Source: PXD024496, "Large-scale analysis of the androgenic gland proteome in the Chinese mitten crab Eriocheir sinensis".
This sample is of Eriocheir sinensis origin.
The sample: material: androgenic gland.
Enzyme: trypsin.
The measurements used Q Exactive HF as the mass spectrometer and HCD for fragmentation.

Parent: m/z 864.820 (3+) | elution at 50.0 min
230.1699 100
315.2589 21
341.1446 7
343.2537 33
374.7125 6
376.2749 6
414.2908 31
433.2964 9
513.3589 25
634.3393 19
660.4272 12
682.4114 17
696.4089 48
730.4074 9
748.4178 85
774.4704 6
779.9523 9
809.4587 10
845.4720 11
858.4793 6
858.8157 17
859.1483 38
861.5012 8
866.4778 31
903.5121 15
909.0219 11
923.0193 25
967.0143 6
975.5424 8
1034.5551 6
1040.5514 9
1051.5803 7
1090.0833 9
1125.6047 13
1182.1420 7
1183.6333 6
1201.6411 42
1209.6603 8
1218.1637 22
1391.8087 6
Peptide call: [TMT6plex]-IAVFNEMK[TMT6plex]PENIPW[Dioxidation]GK[TMT6plex]
Match confidence: 90%
PTMs: a TMT 6/10/11-plex tag on the N-terminus, a TMT 6/10/11-plex tag on K8, dioxidation on W14 and a TMT 6/10/11-plex tag on K16
Calculated mass: 2591.4390 Da
Matched intensity: 90%
Cleavages seen: 13 of 15
Source protein: Glyceraldehyde-3-phosphate dehydrogenase (D7RF64)
Protein positions: 71-86
Precursor neutral mass: 2591.438 Da
Order taken from the database: P9-E10, P13-W14
Peak annotations: 230.1699 (intact tag), 315.2589 (a1), 341.1446 (internal PEN), 343.2537 (b1), 374.7125 (y4(2+)), 376.2749 (y1), 414.2908 (b2), 433.2964 (y2), 513.3589 (b3), 634.3393 (y3-NH3), 660.4272 (b4), 696.4089 (b8(2+)), 730.4074 (y4-H2O), 748.4178 (y4), 774.4704 (b5), 779.9523 (y9(2+)), 809.4587 (b10(2+)), 845.4720 (y10(2+)), 858.8157 (precursor-H2O(3+)), 859.1483 (precursor-NH3(3+)), 861.5012 (y5), 866.4778 (b11(2+)), 903.5121 (b6), 923.0193 (b12(2+)), 967.0143 (y12(2+)), 975.5424 (y6), 1034.5551 (b7), 1040.5514 (y13(2+)), 1090.0833 (y14(2+)), 1125.6047 (y15(2+)), 1183.6333 (y8-H2O), 1201.6411 (y8), 1391.8087 (b8)